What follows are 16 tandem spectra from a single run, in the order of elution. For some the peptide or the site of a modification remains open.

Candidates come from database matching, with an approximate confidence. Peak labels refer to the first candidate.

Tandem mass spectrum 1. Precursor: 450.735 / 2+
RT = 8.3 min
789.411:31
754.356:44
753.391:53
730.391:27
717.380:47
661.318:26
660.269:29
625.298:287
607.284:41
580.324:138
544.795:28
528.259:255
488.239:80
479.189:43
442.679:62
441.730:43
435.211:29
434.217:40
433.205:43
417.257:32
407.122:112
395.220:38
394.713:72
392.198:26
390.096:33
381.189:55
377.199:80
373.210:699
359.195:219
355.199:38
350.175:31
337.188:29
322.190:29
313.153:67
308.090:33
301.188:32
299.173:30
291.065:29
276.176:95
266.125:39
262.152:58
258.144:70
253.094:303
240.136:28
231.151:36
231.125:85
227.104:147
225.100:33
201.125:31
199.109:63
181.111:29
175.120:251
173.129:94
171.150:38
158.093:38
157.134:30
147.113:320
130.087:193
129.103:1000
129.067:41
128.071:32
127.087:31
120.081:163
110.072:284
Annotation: 147.113 -> y1+ +K, 377.199 -> y3+ +TE, 661.318 -> y5+ +FH, 789.411 -> y6+ +K, 395.220 -> y6++, 240.136 -> b2+ +(-17.03)-QK, 625.298 -> b5+ +FHT, 313.153 -> b5++, 754.356 -> b6+ +E, 130.087 -> y1-NH3+, 258.144 -> y2-H2O+, 359.195 -> y3-H2O+, 607.284 -> b5-H2O+, 441.730 -> precursor-H2O++, 110.072 -> Imm-H, 120.081 -> Imm-F
Candidates, best first:
  (-17.03)-QKFHTEK | 90%
PTMs: cyclisation to pyroglutamate on the N-terminus | Bond coverage: 5 of 6 | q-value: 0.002 | Organism: Homo sapiens

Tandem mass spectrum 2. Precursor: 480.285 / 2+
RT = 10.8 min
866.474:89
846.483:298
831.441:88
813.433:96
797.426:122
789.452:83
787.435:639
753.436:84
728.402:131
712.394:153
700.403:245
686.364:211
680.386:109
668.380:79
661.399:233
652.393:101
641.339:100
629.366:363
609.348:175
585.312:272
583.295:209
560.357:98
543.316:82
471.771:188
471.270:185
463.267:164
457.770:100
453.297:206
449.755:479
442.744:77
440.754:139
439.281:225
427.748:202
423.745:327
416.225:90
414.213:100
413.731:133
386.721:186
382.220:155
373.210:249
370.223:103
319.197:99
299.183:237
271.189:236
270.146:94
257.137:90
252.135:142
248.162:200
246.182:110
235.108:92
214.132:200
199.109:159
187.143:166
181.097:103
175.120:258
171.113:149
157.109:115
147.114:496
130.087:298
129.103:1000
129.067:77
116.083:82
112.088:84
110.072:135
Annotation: none made
Candidates, best first: none found

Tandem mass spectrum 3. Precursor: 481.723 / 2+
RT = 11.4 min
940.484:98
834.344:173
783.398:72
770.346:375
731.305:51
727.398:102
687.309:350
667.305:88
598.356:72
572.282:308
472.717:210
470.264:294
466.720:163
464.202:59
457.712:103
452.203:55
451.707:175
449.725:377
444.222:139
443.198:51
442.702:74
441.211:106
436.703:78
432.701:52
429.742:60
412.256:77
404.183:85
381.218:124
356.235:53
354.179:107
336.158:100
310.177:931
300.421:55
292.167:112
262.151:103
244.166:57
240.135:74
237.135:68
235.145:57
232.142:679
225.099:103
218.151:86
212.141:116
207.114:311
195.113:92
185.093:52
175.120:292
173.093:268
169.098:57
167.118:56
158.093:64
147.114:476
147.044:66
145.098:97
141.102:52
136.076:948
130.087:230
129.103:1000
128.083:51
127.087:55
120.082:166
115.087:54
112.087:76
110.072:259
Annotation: 175.120 -> y1+ +R, 232.142 -> y2+ +G, 444.222 -> y4+ +PD, 572.282 -> y6+ +GA, 687.309 -> y7+ +D, 834.344 -> y8+ +M(+15.99), 731.305 -> b7+, 158.093 -> y1-NH3+, 770.346 -> y8-CH4SO+, 212.141 -> b2-CH4SO+, 667.305 -> b7-CH4SO+, 449.725 -> precursor-CH4SO++, 472.717 -> precursor-H2O++, 112.087 -> Imm-R-NH3
Candidates, best first:
  KM(+15.99)DGAPDGR | 99%
PTMs: oxidation on M2 | Bond coverage: 6 of 8 | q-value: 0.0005 | Organism: Homo sapiens

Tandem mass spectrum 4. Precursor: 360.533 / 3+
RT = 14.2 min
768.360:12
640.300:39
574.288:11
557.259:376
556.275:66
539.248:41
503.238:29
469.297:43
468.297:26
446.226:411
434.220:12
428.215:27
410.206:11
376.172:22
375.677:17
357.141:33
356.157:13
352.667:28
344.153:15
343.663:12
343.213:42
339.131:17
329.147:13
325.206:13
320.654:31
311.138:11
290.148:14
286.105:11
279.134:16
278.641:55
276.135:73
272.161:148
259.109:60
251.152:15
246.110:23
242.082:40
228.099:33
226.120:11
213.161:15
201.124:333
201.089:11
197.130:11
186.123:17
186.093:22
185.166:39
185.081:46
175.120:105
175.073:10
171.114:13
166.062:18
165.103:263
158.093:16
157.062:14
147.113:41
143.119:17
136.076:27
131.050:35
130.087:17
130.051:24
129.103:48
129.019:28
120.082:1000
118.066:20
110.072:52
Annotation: 175.120 -> y1+ +R, 343.213 -> y3+ +PA, 503.238 -> y4+ +C(+57.02), 640.300 -> y5+ +H, 320.654 -> y5++, 768.360 -> y6+ +Q, 434.220 -> y7++ +V, 213.161 -> b2+ +VL, 158.093 -> y1-NH3+, 376.172 -> y6-NH3++, 185.166 -> a2+, 110.072 -> Imm-H
Candidates, best first:
  VLVQHC(+57.02)PAR | 90%
PTMs: carbamidomethylation on C6 | Bond coverage: 6 of 8 | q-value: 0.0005 | Organism: Homo sapiens

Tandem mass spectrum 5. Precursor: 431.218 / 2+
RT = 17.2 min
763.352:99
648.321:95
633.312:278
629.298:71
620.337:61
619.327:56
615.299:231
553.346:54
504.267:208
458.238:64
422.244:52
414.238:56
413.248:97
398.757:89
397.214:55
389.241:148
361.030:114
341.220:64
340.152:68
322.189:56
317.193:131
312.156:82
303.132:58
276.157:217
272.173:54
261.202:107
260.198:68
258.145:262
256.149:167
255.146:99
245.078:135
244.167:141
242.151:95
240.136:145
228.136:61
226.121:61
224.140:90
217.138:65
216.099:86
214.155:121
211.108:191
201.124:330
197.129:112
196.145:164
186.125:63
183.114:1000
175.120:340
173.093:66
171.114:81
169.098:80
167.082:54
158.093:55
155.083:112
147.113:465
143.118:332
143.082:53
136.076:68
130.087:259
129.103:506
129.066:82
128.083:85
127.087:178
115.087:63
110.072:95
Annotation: 147.113 -> y1+ +K, 276.157 -> y2+ +E, 389.241 -> y3+ +I, 504.267 -> y4+ +D, 633.312 -> y5+ +E, 129.103 -> y1-H2O+, 130.087 -> y1-NH3+, 258.145 -> y2-H2O+, 615.299 -> y5-H2O+, 211.108 -> b2-H2O+, 340.152 -> b3-H2O+, 201.124 -> a2+
Candidates, best first:
  EVEDIEK | 99%
PTMs: none | Bond coverage: 5 of 6 | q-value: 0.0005 | Organism: Homo sapiens

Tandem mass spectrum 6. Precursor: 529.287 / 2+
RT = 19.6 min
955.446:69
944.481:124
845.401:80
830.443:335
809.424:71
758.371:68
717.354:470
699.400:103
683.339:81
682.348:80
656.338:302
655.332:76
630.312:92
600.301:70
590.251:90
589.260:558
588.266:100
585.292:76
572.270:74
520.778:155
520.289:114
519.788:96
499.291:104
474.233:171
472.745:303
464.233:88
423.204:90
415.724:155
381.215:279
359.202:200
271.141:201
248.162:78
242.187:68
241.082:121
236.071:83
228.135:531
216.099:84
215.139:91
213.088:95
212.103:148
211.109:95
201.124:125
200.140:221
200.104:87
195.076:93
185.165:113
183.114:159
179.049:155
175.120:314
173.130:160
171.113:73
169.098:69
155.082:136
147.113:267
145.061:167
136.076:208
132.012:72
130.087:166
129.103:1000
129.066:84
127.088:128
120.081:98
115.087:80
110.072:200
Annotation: 175.120 -> y1+ +R, 359.202 -> y3+ +SP, 474.233 -> y4+ +D, 589.260 -> y5+ +D, 717.354 -> y6+ +K, 830.443 -> y7+ +L, 415.724 -> y7++, 944.481 -> y8+ +N, 472.745 -> y8++, 228.135 -> b2+ +IN, 464.233 -> y8-NH3++, 211.109 -> b2-NH3+, 682.348 -> b6-NH3+, 200.140 -> a2+, 520.778 -> precursor-NH3++
Candidates, best first:
  INLKDDSPR | 99%
PTMs: none | Bond coverage: 7 of 8 | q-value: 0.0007 | Organism: Homo sapiens

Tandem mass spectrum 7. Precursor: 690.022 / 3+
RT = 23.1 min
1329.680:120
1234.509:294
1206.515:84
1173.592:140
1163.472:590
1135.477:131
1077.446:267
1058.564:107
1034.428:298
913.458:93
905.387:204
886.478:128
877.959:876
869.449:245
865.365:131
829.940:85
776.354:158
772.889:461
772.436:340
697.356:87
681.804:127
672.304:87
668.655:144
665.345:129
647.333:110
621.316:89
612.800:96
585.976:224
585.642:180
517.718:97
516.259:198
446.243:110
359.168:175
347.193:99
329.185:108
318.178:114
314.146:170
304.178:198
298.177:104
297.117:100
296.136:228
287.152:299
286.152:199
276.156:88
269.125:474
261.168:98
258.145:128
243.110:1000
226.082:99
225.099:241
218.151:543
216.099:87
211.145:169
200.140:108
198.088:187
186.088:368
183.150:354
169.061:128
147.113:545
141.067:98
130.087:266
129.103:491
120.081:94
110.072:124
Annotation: 147.113 -> y1+ +K, 318.178 -> y3+ +GN, 446.243 -> y4+ +Q, 772.436 -> y7+ +PTK, 886.478 -> y8+ +N, 1058.564 -> y10+ +TA, 1173.592 -> y11+ +D, 1329.680 -> y13+ +GV, 665.345 -> y13++, 772.889 -> y15++ +SQ, 877.959 -> y17++ +PI, 186.088 -> b2+ +AN, 243.110 -> b3+ +G, 314.146 -> b4+ +A, 129.103 -> y1-H2O+, 130.087 -> y1-NH3+, 329.185 -> y6-H2O++, 869.449 -> y8-NH3+, 169.061 -> b2-NH3+, 225.099 -> b3-H2O+, 226.082 -> b3-NH3+, 296.136 -> b4-H2O+, 297.117 -> b4-NH3+, 286.152 -> a4+, 183.150 -> PI-CO internal, 198.088 -> SQ-H2O internal, 211.145 -> PI internal, 216.099 -> SQ internal, 298.177 -> PIS internal
Candidates, best first:
  ANGAPISQGVDTANPTKQGNK | 99%
PTMs: none | Bond coverage: 12 of 20 | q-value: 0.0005
Apparently also in the isolation window: FRPDMEEEEAK, 2+, precursor 690.81. Ions: 218.151 -> y2+, 304.178 -> b2+, 347.193 -> y3+, 516.259 -> b4+, 865.365 -> y7+, 905.387 -> b7+, 1034.428 -> b8+, 1077.446 -> y9+, 1163.472 -> b9+, 1234.509 -> b10+

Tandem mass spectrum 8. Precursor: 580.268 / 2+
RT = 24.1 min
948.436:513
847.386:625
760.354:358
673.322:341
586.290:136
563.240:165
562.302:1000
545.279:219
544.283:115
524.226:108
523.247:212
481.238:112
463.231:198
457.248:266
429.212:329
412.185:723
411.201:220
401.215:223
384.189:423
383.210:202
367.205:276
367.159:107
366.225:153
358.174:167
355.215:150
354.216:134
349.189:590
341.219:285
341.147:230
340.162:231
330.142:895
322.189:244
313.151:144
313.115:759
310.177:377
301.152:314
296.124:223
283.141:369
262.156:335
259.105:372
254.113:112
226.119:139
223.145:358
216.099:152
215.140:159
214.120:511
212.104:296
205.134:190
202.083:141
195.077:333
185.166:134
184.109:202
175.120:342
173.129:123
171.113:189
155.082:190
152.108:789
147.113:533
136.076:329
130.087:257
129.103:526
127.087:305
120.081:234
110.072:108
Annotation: 147.113 -> y1+ +K, 310.177 -> y2+ +Y, 457.248 -> y3+ +F, 586.290 -> y4+ +E, 673.322 -> y5+ +S, 760.354 -> y6+ +S, 847.386 -> y7+ +S, 948.436 -> y8+ +T, 523.247 -> y9++ +P, 212.104 -> b2+ +NP, 313.151 -> b3+ +T, 129.103 -> y1-H2O+, 130.087 -> y1-NH3+, 195.077 -> b2-NH3+, 296.124 -> b3-NH3+, 184.109 -> a2+, 120.081 -> Imm-F, 136.076 -> Imm-Y
Candidates, best first:
  NPTSSSEFYK | 99%
PTMs: none | Bond coverage: 9 of 9 | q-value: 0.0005 | Organism: Homo sapiens

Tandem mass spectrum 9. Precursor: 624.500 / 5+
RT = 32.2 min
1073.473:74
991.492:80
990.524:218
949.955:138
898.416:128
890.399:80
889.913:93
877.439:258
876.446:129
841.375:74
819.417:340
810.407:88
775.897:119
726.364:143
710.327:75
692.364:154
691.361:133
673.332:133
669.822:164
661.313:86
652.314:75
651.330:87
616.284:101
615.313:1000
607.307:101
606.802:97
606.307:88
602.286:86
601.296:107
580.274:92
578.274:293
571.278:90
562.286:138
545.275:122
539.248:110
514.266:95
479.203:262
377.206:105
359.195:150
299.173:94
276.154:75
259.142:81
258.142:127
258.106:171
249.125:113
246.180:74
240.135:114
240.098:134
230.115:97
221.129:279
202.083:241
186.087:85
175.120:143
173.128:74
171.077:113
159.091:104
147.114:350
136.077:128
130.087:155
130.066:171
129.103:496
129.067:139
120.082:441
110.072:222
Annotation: 147.114 -> y1+ +K, 276.154 -> y2+ +E, 377.206 -> y3+ +T, 514.266 -> y4+ +H, 651.330 -> y5+ +H, 601.296 -> y10++, 669.822 -> y11++ +H, 726.364 -> y12++ +L, 775.897 -> y13++ +V, 819.417 -> y14++ +S, 949.955 -> y16++ +TC(+57.02), 258.142 -> b2+ +KE, 359.195 -> b3+ +T, 545.275 -> b4+ +W, 673.332 -> b5+ +Q, 661.313 -> b11++, 129.103 -> y1-H2O+, 130.087 -> y1-NH3+, 130.066 -> y2-NH3++, 249.125 -> y4-NH3++, 810.407 -> y14-H2O++, 240.135 -> b2-H2O+, 602.286 -> b10-NH3++, 652.314 -> b11-H2O++, 110.072 -> Imm-H, 120.082 -> Imm-F, 159.091 -> Imm-W
Candidates, best first:
  KETWQQGNTFTC(+57.02)SVLHEGLHNHHTEK | 99%
PTMs: carbamidomethylation on C12 | Bond coverage: 16 of 25 | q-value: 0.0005

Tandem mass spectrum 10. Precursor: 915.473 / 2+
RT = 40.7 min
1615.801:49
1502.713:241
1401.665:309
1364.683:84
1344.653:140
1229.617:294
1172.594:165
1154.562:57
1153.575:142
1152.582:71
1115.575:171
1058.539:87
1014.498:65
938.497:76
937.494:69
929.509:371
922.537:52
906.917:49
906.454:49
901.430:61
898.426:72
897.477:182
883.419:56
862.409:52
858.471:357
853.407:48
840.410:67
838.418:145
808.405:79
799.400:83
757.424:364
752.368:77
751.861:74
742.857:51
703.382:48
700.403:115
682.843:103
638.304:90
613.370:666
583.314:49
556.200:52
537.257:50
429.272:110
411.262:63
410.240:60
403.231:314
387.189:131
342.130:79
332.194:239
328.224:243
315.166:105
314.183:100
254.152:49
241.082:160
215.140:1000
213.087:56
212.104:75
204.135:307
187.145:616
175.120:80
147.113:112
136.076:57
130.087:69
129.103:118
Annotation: 147.113 -> y1+ +K, 204.135 -> y2+ +G, 332.194 -> y3+ +Q, 403.231 -> y4+ +A, 613.370 -> y6+ +PL, 700.403 -> y7+ +S, 757.424 -> y8+ +G, 858.471 -> y9+ +T, 929.509 -> y10+ +A, 1115.575 -> y12+ +GE, 1172.594 -> y13+ +G, 1229.617 -> y14+ +G, 1344.653 -> y15+ +D, 1401.665 -> y16+ +G, 1502.713 -> y17+ +T, 751.861 -> y17++, 1615.801 -> y18+ +L, 808.405 -> y18++, 215.140 -> b2+ +TL, 328.224 -> b3+ +L, 429.272 -> b4+ +T, 901.430 -> b10+, 129.103 -> y1-H2O+, 130.087 -> y1-NH3+, 314.183 -> y3-H2O+, 315.166 -> y3-NH3+, 742.857 -> y17-H2O++, 799.400 -> y18-H2O++, 411.262 -> b4-H2O+, 583.314 -> b6-H2O+, 883.419 -> b10-H2O+, 187.145 -> a2+, 387.189 -> LTGD internal, 410.240 -> PLAQ internal, 752.368 -> y17++ isotope
Candidates, best first:
  TLLTGDGGGEATGSPLAQGK | 99%
PTMs: none | Bond coverage: 16 of 19 | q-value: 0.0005 | Organism: Homo sapiens

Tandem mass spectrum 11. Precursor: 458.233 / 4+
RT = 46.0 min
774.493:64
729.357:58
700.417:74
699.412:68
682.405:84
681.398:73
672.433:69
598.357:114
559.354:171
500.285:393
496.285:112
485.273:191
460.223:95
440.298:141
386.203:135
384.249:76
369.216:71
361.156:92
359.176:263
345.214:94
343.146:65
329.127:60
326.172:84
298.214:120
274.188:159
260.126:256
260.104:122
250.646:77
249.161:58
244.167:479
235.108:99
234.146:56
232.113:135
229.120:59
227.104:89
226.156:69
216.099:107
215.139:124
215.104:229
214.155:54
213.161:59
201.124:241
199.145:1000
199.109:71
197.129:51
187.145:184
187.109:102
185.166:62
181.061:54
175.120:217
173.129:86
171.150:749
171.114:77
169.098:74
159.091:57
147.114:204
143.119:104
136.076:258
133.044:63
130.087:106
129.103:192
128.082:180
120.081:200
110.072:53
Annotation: 175.120 -> y1+ +R, 274.188 -> y2+ +V, 500.285 -> y4+ +PE, 250.646 -> y4++, 729.357 -> y6+ +ND, 201.124 -> b2+ +VT, 361.156 -> b3+ +C(+57.02), 460.223 -> b4+ +V, 386.203 -> y3-NH3+, 343.146 -> b3-H2O+, 173.129 -> a2+, 133.044 -> Imm-C(cam)
Candidates, best first:
  VTC(+57.02)VVVDISQNDPEVR | 90%
PTMs: carbamidomethylation on C3 | Bond coverage: 7 of 15 | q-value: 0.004

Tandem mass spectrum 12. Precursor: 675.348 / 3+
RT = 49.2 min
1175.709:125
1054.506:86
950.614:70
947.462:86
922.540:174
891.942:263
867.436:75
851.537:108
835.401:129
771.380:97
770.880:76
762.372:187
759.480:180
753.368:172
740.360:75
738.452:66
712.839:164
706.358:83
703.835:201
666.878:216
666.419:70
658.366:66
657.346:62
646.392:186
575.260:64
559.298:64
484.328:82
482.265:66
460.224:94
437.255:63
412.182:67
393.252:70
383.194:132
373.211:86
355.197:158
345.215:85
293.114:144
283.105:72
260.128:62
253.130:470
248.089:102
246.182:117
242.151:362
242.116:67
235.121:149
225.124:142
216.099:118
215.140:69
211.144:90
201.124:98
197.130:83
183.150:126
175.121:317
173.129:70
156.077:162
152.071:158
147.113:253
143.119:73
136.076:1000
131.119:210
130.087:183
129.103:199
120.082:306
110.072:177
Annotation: 147.113 -> y1+ +K, 246.182 -> y2+ +V, 393.252 -> y3+ +F, 197.130 -> y3++, 706.358 -> y11++, 770.880 -> y12++ +E, 835.401 -> y13++ +E, 891.942 -> y14++ +L, 242.151 -> b2+ +IQ, 129.103 -> y1-H2O+, 130.087 -> y1-NH3+, 762.372 -> y12-NH3++, 947.462 -> y15-NH3++, 225.124 -> b2-NH3+, 120.082 -> Imm-F, 136.076 -> Imm-Y, 771.380 -> y12++ isotope
Candidates, best first:
  IQLEEYSNTRAYYFVK | 90%
PTMs: none | Bond coverage: 7 of 15 | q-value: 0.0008 | Organism: Homo sapiens

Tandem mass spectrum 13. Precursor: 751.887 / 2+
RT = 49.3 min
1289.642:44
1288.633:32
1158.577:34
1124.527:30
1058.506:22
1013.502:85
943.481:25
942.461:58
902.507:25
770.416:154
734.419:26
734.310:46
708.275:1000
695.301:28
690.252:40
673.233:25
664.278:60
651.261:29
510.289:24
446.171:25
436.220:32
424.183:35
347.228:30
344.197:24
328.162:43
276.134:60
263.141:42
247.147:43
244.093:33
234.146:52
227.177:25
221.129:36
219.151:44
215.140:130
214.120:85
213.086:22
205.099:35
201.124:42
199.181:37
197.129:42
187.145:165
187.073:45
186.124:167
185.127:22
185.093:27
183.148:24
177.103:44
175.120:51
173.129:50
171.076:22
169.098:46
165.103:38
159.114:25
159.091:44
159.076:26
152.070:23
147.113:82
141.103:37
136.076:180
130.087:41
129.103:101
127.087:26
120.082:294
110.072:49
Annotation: 147.113 -> y1+ +K, 234.146 -> y2+ +S, 347.228 -> y3+ +I, 510.289 -> y4+ +Y, 770.416 -> y6+ +PY, 942.461 -> y8+ +GD, 1013.502 -> y9+ +A, 1288.633 -> y11+ +FQ, 215.140 -> b2+ +LT, 129.103 -> y1-H2O+, 130.087 -> y1-NH3+, 1124.527 -> y10-NH3+, 197.129 -> b2-H2O+, 344.197 -> b3-H2O+, 187.145 -> a2+, 244.093 -> AGD internal, 120.082 -> Imm-F, 136.076 -> Imm-Y, 1289.642 -> y11+ isotope
Candidates, best first:
  LTFQAGDPYYISK | 99%
PTMs: none | Bond coverage: 8 of 12 | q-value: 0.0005 | Organism: Homo sapiens

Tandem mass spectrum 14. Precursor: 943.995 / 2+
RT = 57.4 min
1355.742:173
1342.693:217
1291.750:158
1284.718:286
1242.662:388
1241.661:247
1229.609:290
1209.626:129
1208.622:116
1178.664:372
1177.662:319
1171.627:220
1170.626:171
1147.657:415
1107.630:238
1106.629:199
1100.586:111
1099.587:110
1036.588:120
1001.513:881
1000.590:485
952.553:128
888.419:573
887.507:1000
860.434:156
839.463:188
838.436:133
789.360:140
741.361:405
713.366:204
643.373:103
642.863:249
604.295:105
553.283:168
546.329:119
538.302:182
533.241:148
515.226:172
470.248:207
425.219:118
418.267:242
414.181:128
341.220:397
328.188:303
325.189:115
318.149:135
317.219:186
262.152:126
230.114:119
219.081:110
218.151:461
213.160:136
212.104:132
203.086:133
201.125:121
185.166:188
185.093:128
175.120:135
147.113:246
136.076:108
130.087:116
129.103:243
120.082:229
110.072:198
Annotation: 175.120 -> y1+ +R, 262.152 -> y2+ +S, 425.219 -> y3+ +Y, 538.302 -> y4+ +L, 839.463 -> y7+ +STI, 952.553 -> y8+ +L, 1099.587 -> y9+ +M(+15.99), 1170.626 -> y10+ +A, 1241.661 -> y11+ +A, 203.086 -> b2+ +AM, 533.241 -> b6+, 1106.629 -> y10-CH4SO+, 1177.662 -> y11-CH4SO+, 515.226 -> b6-H2O+, 136.076 -> Imm-Y, 1100.586 -> y9+ isotope, 1107.630 -> y10-CH4SO+ isotope, 1171.627 -> y10+ isotope, 1178.664 -> y11-CH4SO+ isotope
Candidates, best first:
  AMTTGAIAAM(+15.99)LSTILYSR | 90%
PTMs: oxidation on M10 | Bond coverage: 11 of 17 | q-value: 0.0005 | Organism: Homo sapiens

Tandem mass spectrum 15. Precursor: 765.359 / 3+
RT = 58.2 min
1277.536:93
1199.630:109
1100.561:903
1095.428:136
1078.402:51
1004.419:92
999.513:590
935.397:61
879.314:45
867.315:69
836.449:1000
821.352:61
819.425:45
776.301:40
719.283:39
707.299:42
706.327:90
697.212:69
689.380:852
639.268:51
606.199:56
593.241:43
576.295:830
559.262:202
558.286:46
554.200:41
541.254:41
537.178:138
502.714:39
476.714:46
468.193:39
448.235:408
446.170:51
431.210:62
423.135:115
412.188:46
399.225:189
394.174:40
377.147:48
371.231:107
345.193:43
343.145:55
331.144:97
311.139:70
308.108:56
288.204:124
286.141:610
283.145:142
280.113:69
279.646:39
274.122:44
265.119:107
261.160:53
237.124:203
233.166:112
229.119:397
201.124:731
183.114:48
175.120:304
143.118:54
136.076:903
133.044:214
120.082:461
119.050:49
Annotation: 175.120 -> y1+ +R, 288.204 -> y2+ +L, 448.235 -> y3+ +C(+57.02), 576.295 -> y4+ +Q, 689.380 -> y5+ +L, 345.193 -> y5++, 836.449 -> y6+ +F, 999.513 -> y7+ +Y, 1100.561 -> y8+ +T, 1199.630 -> y9+ +V, 229.119 -> b2+ +DL, 286.141 -> b3+ +G, 399.225 -> b4+ +L, 559.262 -> b5+ +C(+57.02), 706.327 -> b6+ +F, 821.352 -> b7+ +D, 935.397 -> b8+ +N, 1095.428 -> b9+ +C(+57.02), 431.210 -> y3-NH3+, 558.286 -> y4-H2O+, 819.425 -> y6-NH3+, 1078.402 -> b9-NH3+, 1277.536 -> b11-H2O+, 201.124 -> a2+, 371.231 -> a4+, 233.166 -> FL-CO internal, 237.124 -> TY-CO internal, 261.160 -> FL internal, 265.119 -> TY internal, 274.122 -> LC(+57.02) internal, 280.113 -> C(+57.02)F-CO internal, 283.145 -> YF-CO internal, 308.108 -> C(+57.02)F internal, 311.139 -> YF internal, 331.144 -> GLC(+57.02) internal, 377.147 -> FDN internal, 412.188 -> TYF internal, 423.135 -> C(+57.02)FD internal, 537.178 -> C(+57.02)FDN internal, 120.082 -> Imm-F, 133.044 -> Imm-C(cam), 136.076 -> Imm-Y
Candidates, best first:
  DLGLC(+57.02)FDNC(+57.02)VTYFLQC(+57.02)LR | 99%
PTMs: carbamidomethylation on C5, carbamidomethylation on C9 and carbamidomethylation on C16 | Bond coverage: 16 of 17 | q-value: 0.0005 | Organism: Homo sapiens

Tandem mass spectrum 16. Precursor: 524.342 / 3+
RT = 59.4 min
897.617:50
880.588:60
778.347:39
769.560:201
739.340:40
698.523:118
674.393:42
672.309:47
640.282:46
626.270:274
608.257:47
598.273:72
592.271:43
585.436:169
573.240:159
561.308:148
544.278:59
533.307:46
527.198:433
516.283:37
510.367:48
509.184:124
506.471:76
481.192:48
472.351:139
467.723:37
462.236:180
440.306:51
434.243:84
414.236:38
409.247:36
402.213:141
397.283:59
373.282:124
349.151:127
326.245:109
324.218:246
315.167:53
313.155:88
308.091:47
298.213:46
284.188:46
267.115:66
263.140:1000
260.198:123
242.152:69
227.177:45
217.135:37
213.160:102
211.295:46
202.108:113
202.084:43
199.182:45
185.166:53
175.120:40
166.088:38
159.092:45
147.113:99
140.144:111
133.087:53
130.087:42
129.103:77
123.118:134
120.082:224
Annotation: 147.113 -> y1+ +K, 260.198 -> y2+ +L, 373.282 -> y3+ +L, 472.351 -> y4+ +V, 585.436 -> y5+ +L, 698.523 -> y6+ +L, 769.560 -> y7+ +A, 897.617 -> y8+ +Q, 349.151 -> b3+ +FSN, 462.236 -> b4+ +L, 561.308 -> b5+ +V, 674.393 -> b6+ +L, 129.103 -> y1-H2O+, 130.087 -> y1-NH3+, 880.588 -> y8-NH3+, 544.278 -> b5-NH3+, 434.243 -> a4+, 533.307 -> a5+, 298.213 -> ALL internal, 315.167 -> SNL internal, 326.245 -> LVL internal, 397.283 -> ALLV internal, 414.236 -> SNLV internal, 120.082 -> Imm-F
Candidates, best first:
  FSNLVLQALLVLLK | 99%
PTMs: none | Bond coverage: 11 of 13 | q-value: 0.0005 | Organism: Homo sapiens

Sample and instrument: Source species: Homo sapiens. The digest was prepared with trypsin. Note that the data were acquired on Q Exactive with HCD fragmentation.